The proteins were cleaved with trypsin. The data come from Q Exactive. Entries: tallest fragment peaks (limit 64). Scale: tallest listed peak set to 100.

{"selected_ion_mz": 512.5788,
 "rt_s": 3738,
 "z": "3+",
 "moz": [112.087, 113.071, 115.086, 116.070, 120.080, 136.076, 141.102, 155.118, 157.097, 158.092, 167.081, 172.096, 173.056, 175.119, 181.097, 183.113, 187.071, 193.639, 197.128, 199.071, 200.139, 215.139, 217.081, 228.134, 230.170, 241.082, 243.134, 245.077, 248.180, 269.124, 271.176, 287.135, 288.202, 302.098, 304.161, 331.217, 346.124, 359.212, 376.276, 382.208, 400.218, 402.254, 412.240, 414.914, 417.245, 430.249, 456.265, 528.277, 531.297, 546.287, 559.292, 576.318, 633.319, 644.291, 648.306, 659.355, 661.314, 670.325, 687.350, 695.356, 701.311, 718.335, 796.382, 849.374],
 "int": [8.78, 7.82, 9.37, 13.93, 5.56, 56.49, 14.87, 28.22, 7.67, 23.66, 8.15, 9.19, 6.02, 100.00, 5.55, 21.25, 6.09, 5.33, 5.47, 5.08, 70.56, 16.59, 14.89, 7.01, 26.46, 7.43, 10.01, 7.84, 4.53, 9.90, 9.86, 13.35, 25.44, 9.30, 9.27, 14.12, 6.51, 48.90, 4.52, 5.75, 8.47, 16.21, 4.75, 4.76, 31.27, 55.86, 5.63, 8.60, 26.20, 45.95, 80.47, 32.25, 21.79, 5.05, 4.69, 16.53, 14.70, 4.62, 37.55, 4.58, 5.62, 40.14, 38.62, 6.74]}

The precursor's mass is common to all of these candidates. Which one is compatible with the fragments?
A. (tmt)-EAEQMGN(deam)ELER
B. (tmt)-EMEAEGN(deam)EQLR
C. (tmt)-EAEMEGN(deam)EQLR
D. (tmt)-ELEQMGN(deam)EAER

Candidate A.

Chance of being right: 0.99
Peak identities: 175.119 is y1, 559.292 is b3, 430.249 is b2, 359.212 is b1, 546.287 is y4, 718.335 is y6, 687.350 is b4, 417.245 is y3, 230.170 is tag ion, 531.297 is a3, 158.092 is y1-17, 215.139 is int EL-28, 659.355 is a4, 402.254 is a2, 217.081 is int N(deam)E-28, 661.314 is y5, 331.217 is a1, 287.135 is y2-17, 243.134 is int EL, 302.098 is int GN(deam)E, 304.161 is y2, 112.087 is R-17 immonium, 528.277 is y4-18, 400.218 is y3-17, 245.077 is int N(deam)E, 849.374 is y7, 173.056 is int GN(deam), 701.311 is y6-17, 644.291 is y5-17, 412.240 is b2-18, 670.325 is b4-17